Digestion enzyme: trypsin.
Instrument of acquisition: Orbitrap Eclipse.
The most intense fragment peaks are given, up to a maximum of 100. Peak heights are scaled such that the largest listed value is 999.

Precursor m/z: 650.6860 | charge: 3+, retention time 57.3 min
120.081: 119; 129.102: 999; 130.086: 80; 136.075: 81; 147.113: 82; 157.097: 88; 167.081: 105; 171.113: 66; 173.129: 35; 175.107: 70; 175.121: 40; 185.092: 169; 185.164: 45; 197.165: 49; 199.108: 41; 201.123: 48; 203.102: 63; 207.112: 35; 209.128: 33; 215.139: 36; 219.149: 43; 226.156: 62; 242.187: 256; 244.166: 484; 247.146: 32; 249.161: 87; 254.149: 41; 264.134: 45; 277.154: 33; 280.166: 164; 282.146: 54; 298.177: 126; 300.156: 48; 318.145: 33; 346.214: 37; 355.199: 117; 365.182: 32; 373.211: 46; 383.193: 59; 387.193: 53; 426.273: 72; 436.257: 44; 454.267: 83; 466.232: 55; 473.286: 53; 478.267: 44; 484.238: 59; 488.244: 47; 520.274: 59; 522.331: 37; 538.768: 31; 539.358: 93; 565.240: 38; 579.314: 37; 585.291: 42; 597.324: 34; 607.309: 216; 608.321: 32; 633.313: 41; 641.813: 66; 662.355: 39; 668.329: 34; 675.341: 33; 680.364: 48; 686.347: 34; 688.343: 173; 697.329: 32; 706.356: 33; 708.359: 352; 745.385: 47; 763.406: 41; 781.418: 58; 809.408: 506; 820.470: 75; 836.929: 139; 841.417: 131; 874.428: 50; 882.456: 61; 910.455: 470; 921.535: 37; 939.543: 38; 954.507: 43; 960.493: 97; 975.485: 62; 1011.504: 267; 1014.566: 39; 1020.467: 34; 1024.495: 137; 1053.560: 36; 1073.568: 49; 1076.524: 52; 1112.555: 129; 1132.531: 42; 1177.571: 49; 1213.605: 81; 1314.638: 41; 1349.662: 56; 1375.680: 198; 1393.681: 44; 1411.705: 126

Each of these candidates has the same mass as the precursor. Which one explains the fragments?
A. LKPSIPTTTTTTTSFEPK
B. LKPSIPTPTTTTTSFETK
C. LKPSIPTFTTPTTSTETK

Candidate A. Per candidate, the matched b and y ions number 18 for A, 9 for B and 9 for C.

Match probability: 99%
Matched peaks: 120.081 imm(F), 129.102 y1-H2O, 130.086 y1-NH3, 147.113 y1, 157.097 int. PS-CO, 167.081 int. PS-H2O, 171.113 int. PT-CO, 173.129 int. SI-CO, 175.107 int. TT-CO, 185.092 int. PS, 199.108 int. PT, 201.123 int. SI, 203.102 int. TT, 226.156 y2-H2O, 242.187 b2, 244.166 y2, 280.166 int. PSI-H2O, 282.146 int. PTT-H2O, 298.177 int. PSI, 300.156 int. PTT, 355.199 y3-H2O, 373.211 y3, 426.273 b4, 520.274 y4, 522.331 b5-NH3, 539.358 b5, 597.324 int. PSIPTT, 607.309 y5, 706.356 y13^2, 708.359 y6, 809.408 y7, 910.455 y8, 921.535 b9-H2O, 939.543 b9, 1011.504 y9, 1112.555 y10, 1213.605 y11, 1314.638 y12, 1393.681 y13-H2O, 1411.705 y13